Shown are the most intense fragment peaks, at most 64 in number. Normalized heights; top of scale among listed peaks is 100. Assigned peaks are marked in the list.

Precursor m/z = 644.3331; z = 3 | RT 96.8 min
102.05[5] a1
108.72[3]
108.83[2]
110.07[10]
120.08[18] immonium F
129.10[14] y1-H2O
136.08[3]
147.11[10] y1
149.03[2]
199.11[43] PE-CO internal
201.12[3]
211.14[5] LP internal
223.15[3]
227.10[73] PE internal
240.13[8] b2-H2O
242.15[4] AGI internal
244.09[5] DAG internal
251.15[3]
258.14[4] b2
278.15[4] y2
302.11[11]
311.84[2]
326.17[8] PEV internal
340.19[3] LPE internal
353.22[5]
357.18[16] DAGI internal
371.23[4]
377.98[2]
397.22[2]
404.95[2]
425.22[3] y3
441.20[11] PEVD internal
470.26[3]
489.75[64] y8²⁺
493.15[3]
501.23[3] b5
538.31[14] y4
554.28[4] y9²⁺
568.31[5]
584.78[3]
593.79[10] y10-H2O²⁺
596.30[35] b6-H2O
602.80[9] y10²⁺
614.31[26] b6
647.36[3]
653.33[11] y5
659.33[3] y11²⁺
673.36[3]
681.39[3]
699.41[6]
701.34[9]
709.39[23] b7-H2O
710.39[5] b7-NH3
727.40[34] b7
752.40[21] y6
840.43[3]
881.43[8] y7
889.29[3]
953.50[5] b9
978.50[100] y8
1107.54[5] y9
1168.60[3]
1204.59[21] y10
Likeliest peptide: EKDAGILPEPEVDLFMK, probability 99%
Modified residues: none; Elemental formula: C87H139N19O28S; Theoretical neutral mass: 1929.9758 Da; Precursor mass error: +0.9 ppm; Intensity explained: 86%; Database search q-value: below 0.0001; Neutral mass: 1929.977 Da

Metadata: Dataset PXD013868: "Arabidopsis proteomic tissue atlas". Derived from Arabidopsis thaliana. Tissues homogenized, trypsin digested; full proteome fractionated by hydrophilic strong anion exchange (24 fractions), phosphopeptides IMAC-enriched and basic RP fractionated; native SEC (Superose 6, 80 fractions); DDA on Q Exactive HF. Proteolytic enzyme: trypsin. Instrument: Q Exactive HF; fragmentation: HCD.